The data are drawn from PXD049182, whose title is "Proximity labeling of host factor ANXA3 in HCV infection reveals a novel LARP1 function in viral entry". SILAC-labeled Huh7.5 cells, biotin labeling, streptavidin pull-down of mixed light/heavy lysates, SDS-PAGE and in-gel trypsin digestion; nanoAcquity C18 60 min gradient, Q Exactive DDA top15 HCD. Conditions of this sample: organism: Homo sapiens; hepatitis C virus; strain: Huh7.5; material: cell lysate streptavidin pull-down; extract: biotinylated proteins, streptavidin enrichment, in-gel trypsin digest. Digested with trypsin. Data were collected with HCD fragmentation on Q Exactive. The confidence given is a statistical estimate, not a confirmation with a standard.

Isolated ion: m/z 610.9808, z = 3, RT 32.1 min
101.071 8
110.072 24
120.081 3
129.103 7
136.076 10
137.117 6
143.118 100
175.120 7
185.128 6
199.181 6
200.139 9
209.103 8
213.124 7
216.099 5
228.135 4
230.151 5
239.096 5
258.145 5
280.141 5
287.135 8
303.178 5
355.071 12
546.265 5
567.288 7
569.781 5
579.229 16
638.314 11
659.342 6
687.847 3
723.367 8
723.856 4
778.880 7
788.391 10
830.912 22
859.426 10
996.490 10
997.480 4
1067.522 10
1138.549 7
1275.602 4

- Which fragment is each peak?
  175.120 y1 +R, 303.178 y3 +AG, 546.265 y5 +NE, 659.342 y6 +I, 788.391 y7 +E, 859.426 y8 +A, 996.490 y9 +H, 1067.522 y10 +A, 1138.549 y11 +A, 569.781 y11 2+, 638.314 y12 2+ +H, 687.847 y13 2+ +V, 723.367 y14 2+ +A, 830.912 y16 2+ +SQ, 258.145 b2 +(+57.02)-IS, 778.880 y15-NH3 2+, 143.118 a1, 230.151 a2, 200.139 internal IN-CO, 209.103 internal HA, 216.099 internal SQ, 228.135 internal IN, 280.141 internal HAA, 287.135 internal SQA, 101.071 immonium Q, 110.072 immonium H

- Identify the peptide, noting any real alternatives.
  (+57.02)-ISQAVHAAHAEINEAGR (confidence 85%)